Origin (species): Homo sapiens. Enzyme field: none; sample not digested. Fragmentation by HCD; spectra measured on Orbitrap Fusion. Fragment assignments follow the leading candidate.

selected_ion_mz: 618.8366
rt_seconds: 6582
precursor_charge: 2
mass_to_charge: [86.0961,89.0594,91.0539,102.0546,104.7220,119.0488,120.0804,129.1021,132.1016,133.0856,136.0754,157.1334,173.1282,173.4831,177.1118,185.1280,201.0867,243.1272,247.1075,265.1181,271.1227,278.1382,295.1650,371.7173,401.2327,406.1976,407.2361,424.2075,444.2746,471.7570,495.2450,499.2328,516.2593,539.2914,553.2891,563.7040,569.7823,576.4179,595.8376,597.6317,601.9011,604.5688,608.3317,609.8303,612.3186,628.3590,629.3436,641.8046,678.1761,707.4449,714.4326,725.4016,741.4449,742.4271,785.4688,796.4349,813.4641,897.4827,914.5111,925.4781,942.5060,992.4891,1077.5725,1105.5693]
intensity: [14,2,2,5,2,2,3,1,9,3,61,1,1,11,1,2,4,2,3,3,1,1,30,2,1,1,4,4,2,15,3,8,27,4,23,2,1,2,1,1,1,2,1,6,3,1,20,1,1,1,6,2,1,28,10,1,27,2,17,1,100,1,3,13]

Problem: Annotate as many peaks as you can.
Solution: 132.10 (y1), 295.17 (y2), 424.21 (y3), 495.25 (y4), 608.33 (y5), 401.23 (b3), 516.26 (b4), 629.34 (b5), 742.43 (b6), 371.72 (b6(2+)), 813.46 (b7), 407.24 (b7(2+)), 942.51 (b8), 471.76 (b8(2+)), 1105.57 (b9), 553.29 (b9(2+)), 406.20 (y3-H2O), 271.12 (b2-NH3), 499.23 (b4-NH3), 612.32 (b5-NH3), 725.40 (b6-NH3), 796.43 (b7-NH3), 925.48 (b8-NH3), 714.43 (a6), 785.47 (a7), 914.51 (a8), 1077.57 (a9), 609.83 (precursor-H2O(2+)), 157.13 (int(LA-CO)), 185.13 (int(LA)), 201.09 (int(AE)), 86.10 (L/I immonium), 102.05 (E immonium), 136.08 (Y immonium)

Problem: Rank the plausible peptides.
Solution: RMLDILAEYL - 99%

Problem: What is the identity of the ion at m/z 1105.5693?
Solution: Peak m/z 1105.5693 -> b9: the first 9 residues (RMLDILAEY), charge 1+.

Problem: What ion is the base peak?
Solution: Peak at m/z 942.5060, assigned b8: the first 8 residues (RMLDILAE), charge 1+.